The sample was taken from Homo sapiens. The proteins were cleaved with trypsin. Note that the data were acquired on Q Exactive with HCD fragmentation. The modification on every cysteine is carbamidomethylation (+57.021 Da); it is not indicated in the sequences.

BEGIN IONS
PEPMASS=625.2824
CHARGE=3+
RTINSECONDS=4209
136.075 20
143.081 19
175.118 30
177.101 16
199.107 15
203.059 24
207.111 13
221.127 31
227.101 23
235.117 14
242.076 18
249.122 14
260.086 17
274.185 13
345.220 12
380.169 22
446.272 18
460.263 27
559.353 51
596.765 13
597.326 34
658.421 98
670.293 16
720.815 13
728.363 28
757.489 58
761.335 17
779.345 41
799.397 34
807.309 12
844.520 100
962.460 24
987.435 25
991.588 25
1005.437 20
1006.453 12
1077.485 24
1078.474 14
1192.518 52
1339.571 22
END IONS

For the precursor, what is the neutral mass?
1872.825 Da, which is the difference m/z − 1.00728 multiplied by 3.

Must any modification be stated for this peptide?
No reportable modification.

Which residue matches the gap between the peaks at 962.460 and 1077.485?
Gap 115.025: aspartate (D), residue mass 115.027.

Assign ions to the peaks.
imm(Y)	136.075
b2	143.081
y1	175.118
y2	274.185
y3	460.263
y9(2+)	596.765
y4	597.326
y10(2+)	670.293
y11(2+)	720.815
y5	728.363
y6	799.397
y7	962.460
y8	1077.485
y9	1192.518
y10	1339.571

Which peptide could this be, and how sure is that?
* AASGFTFDDYAMHWVR, 0.99

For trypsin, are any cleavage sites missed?
Missed cleavages: none.